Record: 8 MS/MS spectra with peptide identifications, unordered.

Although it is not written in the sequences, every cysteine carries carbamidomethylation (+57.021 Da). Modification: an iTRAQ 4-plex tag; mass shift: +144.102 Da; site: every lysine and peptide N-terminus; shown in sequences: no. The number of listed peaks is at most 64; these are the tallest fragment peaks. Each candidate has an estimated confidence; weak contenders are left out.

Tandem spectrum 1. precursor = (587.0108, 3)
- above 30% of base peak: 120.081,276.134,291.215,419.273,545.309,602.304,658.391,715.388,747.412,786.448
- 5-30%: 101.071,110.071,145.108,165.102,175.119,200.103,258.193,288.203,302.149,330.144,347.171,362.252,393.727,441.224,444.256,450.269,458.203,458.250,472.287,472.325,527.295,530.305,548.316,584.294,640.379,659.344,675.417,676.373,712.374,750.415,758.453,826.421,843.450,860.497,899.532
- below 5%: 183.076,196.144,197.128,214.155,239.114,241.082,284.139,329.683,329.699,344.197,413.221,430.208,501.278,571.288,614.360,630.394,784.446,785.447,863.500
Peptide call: LADTLQILAQEGAK (0.99)
Peak annotations:
immonium Q	101.071
tag ion	145.108
int AQ	200.103
b1	258.193
y1	291.215
y5-H2O 2+	329.683
y2	362.252
y3	419.273
b3	444.256
b4-H2O	527.295
y4-H2O	530.305
b4	545.309
y4	548.316
a5	630.394
b5-H2O	640.379
b5	658.391
y5-NH3	659.344
y5	676.373
y6	747.412
a6	758.453
b6	786.448
y7	860.497
b7	899.532

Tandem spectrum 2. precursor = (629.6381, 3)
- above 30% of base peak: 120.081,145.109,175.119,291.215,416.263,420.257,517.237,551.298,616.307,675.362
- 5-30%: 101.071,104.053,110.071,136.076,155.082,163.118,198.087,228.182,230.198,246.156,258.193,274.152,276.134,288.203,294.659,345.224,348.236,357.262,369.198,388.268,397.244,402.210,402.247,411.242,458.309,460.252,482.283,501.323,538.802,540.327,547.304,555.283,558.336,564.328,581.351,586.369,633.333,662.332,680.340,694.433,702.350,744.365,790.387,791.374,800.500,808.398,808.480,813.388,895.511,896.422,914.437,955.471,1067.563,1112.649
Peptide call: EQDVQSTFQEMEK (0.99)
Peak annotations:
immonium Q	101.071
immonium M	104.053
immonium F	120.081
tag ion	145.109
a1	246.156
b1	274.152
int FQ	276.134
y1	291.215
b2	402.210
y2-H2O	402.247
y2	420.257
b3	517.237
y3	551.298
b4	616.307
y4-H2O	662.332
y4	680.340
b5	744.365
y5-H2O	790.387
y5-NH3	791.374
y5	808.398
b6-H2O	813.388
b7-H2O	914.437
y6	955.471

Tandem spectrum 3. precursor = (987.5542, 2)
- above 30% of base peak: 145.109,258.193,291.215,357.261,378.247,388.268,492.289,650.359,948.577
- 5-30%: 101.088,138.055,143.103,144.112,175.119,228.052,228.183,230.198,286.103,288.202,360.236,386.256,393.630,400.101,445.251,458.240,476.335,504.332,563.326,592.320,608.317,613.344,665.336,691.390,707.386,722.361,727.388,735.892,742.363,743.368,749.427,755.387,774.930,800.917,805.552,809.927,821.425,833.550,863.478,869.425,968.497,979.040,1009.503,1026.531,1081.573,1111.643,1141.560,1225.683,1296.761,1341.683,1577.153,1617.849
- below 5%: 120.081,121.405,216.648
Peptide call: IVFGKDYNVSANSK (0.99)
Peak annotations:
immonium F	120.081
tag ion	145.109
a1	230.198
b1	258.193
y1	291.215
b2	357.261
y2-H2O	360.236
y2	378.247
int GKD	445.251
a3	476.335
y3	492.289
b3	504.332
y4	563.326
int FGKD	592.320
int GKDY	608.317
b8 2+	613.344
y5	650.359
int KDYN	665.336
y10 2+	707.386
y11-NH3 2+	727.388
y11 2+	735.892
y6	749.427
y12-NH3 2+	800.917
a5	805.552
b5	833.550
y7	863.478
b6	948.577
precursor-NH3 2+	979.040
y8-NH3	1009.503
y8	1026.531
b7	1111.643
y9	1141.560
b8	1225.683
y12	1617.849

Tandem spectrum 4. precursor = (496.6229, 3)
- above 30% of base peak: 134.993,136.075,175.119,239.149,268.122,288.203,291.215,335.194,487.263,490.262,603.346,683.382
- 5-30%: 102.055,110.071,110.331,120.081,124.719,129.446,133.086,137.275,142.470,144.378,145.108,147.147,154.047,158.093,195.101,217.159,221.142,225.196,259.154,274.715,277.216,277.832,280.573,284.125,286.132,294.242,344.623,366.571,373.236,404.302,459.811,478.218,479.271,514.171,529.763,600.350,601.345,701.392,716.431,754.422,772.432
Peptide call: NIDLTAIISDLR (0.99)
Peak annotations:
tag ion	145.108
y1-NH3	158.093
y1	175.119
b1	259.154
y2	288.203
b3	487.263
y4	490.262
b4	600.350
y5	603.346
b5-H2O	683.382
b5	701.392
y6	716.431
b6-H2O	754.422
b6	772.432

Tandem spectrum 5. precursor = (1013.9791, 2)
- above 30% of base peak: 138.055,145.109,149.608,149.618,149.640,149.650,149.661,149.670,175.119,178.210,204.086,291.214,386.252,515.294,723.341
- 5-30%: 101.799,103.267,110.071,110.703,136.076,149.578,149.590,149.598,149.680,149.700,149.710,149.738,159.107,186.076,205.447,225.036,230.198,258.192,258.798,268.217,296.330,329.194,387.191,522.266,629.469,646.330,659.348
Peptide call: IQEMSDEVLDSNPYSR (0.90)
Peak annotations:
immonium Y	136.076
tag ion	145.109
y1	175.119
a1	230.198
b1	258.192
b2	386.252
b3	515.294
y4	522.266
b4	646.330
y6	723.341

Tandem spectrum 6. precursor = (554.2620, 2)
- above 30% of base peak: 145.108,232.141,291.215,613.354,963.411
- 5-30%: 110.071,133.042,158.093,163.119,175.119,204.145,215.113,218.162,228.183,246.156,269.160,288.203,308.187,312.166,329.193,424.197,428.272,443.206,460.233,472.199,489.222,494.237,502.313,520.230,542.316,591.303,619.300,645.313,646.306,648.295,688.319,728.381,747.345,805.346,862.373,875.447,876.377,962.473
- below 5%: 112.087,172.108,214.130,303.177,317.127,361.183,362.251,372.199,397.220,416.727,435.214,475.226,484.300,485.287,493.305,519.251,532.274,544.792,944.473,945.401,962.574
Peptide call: SACGVCPGR (0.99)
Peak annotations:
immonium R-NH3	112.087
immonium C(cam)	133.042
tag ion	145.108
y1-NH3	158.093
y1	175.119
a1	204.145
y2-H2O	214.130
y2-NH3	215.113
b1	232.141
b2	303.177
y3-NH3	312.166
int CGV	317.127
y3	329.193
a3	435.214
y4-NH3	472.199
y4	489.222
b4	520.230
a5	591.303
b5	619.300
y6	645.313
y7	805.346
b7	876.377

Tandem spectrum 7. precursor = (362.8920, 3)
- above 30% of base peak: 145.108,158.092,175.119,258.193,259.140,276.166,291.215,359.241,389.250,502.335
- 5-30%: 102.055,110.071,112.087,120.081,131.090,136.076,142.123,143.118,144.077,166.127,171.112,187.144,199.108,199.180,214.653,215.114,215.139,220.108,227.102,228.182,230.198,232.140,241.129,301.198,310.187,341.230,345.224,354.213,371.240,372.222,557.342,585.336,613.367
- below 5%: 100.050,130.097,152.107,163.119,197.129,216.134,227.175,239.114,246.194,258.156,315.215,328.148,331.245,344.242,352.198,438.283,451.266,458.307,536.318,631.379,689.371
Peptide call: ITPELLTR (0.99)
Peak annotations:
immonium E	102.055
immonium R-NH3	112.087
tag ion	145.108
y1-NH3	158.092
int TP-CO	171.112
y1	175.119
int LT-CO	187.144
int LT-H2O	197.129
int TP	199.108
int LL-CO	199.180
int LT	215.139
int PE	227.102
int LL	227.175
a1	230.198
y2-H2O	258.156
b1	258.193
y2-NH3	259.140
y2	276.166
int TPE	328.148
a2	331.245
b2-H2O	341.230
b2	359.241
y3-H2O	371.240
y3-NH3	372.222
y3	389.250
b3-H2O	438.283
y4	502.335
a4	557.342
b4	585.336
y5-H2O	613.367
y5	631.379

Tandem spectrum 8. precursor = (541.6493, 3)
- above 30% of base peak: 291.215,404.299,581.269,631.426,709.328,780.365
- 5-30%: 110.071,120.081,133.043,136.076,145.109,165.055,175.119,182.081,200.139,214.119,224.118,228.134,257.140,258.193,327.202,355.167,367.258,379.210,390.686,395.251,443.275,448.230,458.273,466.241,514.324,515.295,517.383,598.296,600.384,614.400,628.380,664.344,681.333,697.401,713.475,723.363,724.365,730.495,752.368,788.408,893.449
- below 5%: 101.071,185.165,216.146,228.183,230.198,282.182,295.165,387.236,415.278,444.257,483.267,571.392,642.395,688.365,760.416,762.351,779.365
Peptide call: AYSDQAIVNLLK (0.99)
Peak annotations:
immonium Q	101.071
immonium Y	136.076
tag ion	145.109
int NL-CO	200.139
int VN	214.119
b1	216.146
int NL	228.134
y1	291.215
int IVN	327.202
b2	379.210
y2	404.299
b3-H2O	448.230
b3	466.241
y3	517.383
b4	581.269
y4-NH3	614.400
y4	631.426
a5	681.333
b5	709.328
y5-NH3	713.475
y5	730.495
a6	752.368
b6-H2O	762.351
b6	780.365
b7	893.449

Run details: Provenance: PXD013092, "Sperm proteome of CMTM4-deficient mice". Source organism: Mus musculus. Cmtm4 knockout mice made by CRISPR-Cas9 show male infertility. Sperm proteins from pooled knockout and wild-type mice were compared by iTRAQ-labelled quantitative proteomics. Conditions of this sample: material: sperm; itraq mix: Cmtm4 knockout and wild type. Peptides were generated by digestion with trypsin. The instrument was Q Exactive.